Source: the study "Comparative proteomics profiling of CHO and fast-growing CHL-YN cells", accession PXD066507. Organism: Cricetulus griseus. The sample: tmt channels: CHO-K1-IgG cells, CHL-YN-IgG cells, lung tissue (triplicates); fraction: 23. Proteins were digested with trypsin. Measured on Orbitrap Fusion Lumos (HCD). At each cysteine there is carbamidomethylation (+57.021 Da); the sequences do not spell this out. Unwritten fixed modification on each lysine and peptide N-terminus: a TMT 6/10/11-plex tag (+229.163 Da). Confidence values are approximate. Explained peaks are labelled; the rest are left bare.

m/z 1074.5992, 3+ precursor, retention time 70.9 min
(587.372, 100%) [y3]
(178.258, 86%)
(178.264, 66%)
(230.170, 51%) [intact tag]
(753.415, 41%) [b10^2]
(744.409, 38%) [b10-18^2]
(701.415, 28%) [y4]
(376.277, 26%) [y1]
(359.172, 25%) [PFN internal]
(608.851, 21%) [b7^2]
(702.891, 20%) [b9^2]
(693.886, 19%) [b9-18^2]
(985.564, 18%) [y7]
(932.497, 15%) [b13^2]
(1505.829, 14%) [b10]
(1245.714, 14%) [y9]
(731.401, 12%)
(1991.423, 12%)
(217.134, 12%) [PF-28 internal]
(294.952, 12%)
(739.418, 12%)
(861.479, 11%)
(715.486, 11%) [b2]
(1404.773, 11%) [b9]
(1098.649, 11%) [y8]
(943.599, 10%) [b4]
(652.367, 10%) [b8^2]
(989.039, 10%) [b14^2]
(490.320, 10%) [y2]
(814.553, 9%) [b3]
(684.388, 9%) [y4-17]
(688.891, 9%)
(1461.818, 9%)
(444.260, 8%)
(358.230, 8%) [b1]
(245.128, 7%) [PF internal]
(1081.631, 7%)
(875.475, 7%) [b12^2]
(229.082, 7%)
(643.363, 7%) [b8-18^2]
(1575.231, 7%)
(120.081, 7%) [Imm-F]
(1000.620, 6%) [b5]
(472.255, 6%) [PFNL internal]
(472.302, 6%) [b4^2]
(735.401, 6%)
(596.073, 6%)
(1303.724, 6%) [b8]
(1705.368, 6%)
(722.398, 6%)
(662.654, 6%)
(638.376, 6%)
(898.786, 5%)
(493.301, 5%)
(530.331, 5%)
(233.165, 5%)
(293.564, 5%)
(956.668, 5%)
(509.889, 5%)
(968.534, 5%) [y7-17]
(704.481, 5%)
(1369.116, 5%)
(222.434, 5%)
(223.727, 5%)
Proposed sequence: QKVEGSESTTPFNLFIGNLNPNK (confident, 99%)
PTMs: only the fixed ones | Monoisotopic mass: 3220.7701 Da | Intensity explained: 63% | Bond coverage: 18 of 22 | Neutral mass: 3220.776 Da | Order not fixed by the main ion series: S6-E7, P11-F12, G17-L19